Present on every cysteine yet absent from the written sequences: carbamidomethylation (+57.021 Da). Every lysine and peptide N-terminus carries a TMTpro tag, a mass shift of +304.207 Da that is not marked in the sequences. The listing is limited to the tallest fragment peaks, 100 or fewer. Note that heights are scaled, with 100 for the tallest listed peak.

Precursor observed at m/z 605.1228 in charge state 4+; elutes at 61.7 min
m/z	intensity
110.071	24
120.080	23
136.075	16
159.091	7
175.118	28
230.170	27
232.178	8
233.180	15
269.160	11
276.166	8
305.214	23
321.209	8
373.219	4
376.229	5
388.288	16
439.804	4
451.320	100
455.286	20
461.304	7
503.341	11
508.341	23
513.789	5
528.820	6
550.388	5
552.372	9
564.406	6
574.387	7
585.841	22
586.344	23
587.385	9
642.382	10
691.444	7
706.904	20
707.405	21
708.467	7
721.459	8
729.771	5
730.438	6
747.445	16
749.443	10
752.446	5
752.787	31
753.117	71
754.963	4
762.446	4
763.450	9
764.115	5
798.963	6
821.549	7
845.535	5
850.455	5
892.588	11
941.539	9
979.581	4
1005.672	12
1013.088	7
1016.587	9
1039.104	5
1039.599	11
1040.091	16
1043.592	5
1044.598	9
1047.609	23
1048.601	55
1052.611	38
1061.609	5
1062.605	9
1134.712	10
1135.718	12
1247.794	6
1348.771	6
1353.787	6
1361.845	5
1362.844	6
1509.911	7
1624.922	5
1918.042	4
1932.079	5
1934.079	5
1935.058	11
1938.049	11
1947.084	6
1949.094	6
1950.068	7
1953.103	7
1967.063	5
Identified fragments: 120.08 (Imm-F); 175.12 (y1); 276.17 (y2); 305.21 (cleaved tag); 455.29 (b3^2+); 503.34 (y6^2+); 528.82 (b4^2+); 585.84 (b5^2+); 586.34 (b5^2+ 13C); 642.38 (b6^2+); 691.44 (y3-17); 706.90 (b7^2+); 707.41 (b7^2+ 13C); 708.47 (y3); 754.96 (y10^2+); 763.45 (b8^2+); 798.96 (b9^2+); 821.55 (y4); 892.59 (y5); 1005.67 (y6); 1039.60 (b4-17); 1134.71 (y7); 1135.72 (y7 13C); 1247.79 (y8); 1361.85 (y9); 1362.84 (y9 13C)
Sequences that fit:
#1 GKDFNLELAIKTR, probability 99%
Error: -0.1 ppm
Share of listed intensity explained: 30%
Backbone bonds with an ion: 10 of 12
Taxon: Homo sapiens
Stretches of unproven order: G1-D3

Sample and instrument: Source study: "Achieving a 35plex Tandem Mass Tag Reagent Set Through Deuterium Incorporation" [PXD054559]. The sample was prepared from Homo sapiens. Sample conditions: material: cells. The sample was digested using trypsin. The peptide ions were fragmented by HCD.